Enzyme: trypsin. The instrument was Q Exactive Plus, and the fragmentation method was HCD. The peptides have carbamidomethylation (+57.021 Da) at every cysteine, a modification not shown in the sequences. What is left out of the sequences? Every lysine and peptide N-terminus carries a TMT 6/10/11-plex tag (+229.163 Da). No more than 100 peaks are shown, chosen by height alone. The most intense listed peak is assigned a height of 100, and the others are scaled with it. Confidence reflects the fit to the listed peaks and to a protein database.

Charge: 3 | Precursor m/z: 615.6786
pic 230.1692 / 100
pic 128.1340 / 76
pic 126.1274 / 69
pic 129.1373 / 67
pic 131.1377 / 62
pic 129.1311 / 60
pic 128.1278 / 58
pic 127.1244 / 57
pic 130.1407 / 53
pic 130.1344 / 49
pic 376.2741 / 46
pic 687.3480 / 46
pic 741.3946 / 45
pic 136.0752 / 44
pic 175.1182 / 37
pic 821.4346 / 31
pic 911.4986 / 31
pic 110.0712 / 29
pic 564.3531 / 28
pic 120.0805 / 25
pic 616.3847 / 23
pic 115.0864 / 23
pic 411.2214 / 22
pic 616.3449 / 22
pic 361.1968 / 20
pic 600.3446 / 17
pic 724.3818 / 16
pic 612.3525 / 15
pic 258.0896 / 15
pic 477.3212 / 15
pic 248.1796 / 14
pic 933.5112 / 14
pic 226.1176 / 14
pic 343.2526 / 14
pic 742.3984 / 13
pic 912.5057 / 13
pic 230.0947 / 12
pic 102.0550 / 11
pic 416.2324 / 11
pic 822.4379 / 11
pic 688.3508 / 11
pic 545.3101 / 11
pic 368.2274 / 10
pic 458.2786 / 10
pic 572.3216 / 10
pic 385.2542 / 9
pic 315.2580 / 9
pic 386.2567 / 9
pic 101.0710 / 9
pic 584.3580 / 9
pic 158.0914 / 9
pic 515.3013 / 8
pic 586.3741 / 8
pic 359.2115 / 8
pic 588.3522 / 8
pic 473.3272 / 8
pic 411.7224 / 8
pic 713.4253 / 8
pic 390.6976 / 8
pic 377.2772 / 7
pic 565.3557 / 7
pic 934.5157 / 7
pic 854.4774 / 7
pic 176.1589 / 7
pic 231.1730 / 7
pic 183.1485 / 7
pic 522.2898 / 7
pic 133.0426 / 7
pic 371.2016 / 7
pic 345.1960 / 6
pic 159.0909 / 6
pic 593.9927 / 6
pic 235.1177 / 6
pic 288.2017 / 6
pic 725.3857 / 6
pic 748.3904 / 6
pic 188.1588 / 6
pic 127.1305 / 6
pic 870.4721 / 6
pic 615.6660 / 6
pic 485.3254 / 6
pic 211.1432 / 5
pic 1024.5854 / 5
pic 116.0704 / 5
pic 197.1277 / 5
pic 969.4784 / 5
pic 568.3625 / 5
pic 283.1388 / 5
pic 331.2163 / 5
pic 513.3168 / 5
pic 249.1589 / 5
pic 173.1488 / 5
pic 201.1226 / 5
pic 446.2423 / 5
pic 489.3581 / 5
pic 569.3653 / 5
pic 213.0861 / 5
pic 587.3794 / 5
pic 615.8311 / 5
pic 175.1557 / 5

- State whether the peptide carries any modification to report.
  Modifications to report: none.

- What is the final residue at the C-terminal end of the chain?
  Lysine, K.

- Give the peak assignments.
  376.2741 (y1 +K), 477.3212 (y2 +T), 564.3531 (y3 +S), 724.3818 (y4 +C), 821.4346 (y5 +P), 411.2214 (y5^2), 359.2115 (b1 +E), 416.2324 (b2 +G), 612.3525 (b4 +PV), 741.3946 (b5 +E), 854.4774 (b6 +I), 911.4986 (b7 +G), 1024.5854 (b8 +L), 331.2163 (a1), 584.3580 (a4), 102.0550 (E immonium), 133.0426 (C(cam) immonium), 230.1692 (intact tag), 126.1274 (reporter ion), 127.1244 (reporter ion), 127.1305 (reporter ion), 128.1278 (reporter ion), 128.1340 (reporter ion), 129.1311 (reporter ion), 129.1373 (reporter ion), 130.1344 (reporter ion), 130.1407 (reporter ion), 131.1377 (reporter ion), 231.1730 (intact tag iso1), 377.2772 (y1 iso1), 411.7224 (y5^2 iso1), 565.3557 (y3 iso1), 725.3857 (y4 iso1), 742.3984 (b5 iso1), 822.4379 (y5 iso1), 912.5057 (b7 iso1)

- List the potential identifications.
  * EGPVEIGLPCSTK (very high, 99%)

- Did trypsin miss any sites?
  It has none.

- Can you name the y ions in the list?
  y1, y2, y3, y4 and y5.